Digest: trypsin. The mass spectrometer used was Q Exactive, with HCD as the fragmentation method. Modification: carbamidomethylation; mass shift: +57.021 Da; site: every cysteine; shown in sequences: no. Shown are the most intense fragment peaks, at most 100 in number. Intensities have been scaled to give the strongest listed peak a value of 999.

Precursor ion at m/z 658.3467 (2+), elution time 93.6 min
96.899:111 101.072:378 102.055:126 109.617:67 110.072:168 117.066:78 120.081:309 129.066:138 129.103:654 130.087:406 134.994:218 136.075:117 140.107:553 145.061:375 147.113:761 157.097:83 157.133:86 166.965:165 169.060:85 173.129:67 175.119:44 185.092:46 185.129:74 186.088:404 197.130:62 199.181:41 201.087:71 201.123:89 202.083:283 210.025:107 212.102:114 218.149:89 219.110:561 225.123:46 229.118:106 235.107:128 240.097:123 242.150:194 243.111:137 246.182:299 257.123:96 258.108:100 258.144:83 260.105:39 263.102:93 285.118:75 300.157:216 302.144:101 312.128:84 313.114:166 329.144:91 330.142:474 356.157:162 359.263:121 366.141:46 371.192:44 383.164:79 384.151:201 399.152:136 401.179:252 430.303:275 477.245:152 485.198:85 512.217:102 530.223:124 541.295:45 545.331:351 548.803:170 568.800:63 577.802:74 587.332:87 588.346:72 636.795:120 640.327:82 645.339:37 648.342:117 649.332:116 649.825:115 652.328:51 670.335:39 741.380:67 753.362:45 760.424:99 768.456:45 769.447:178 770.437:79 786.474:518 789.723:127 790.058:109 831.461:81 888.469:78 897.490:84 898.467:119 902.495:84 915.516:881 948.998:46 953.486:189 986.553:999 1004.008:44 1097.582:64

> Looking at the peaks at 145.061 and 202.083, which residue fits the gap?
Taking the difference yields 57.022, in agreement with glycine (G), residue mass 57.021.

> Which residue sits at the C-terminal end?
Lysine, written K.

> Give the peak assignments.
986.553 y9, 915.516 y8, 147.113 y1, 129.103 y1-H2O, 786.474 y7, 330.142 b4, 130.087 y1-NH3, 186.088 int(GQ), 101.072 Q immonium, 145.061 b2, 545.331 y5, 246.182 y2, 202.083 b3, 430.303 y4, 401.179 b5, 300.157 int(LDA), 384.151 b5-NH3, 242.150 int(QL), 769.447 y7-NH3, 548.803 y10-H2O++, 313.114 b4-NH3, 243.111 int(GGQ), 102.055 E immonium, 530.223 b6, 240.097 int(EQ-H2O), 359.263 y3, 229.118 int(LD), 302.144 a4, 258.108 int(EQ), 257.123 int(GQA), 329.144 int(QAE), 201.123 int(LD-CO), 157.133 int(AL-CO), 312.128 b4-H2O, 383.164 b5-H2O, 117.066 a2, 185.129 int(AL), 577.802 y11-NH3++, 201.087 int(AE), 1097.582 y10-NH3, 768.456 y7-H2O, 371.192 int(EQL)

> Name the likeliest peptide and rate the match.
  SGGQAEQLDALVK - 99%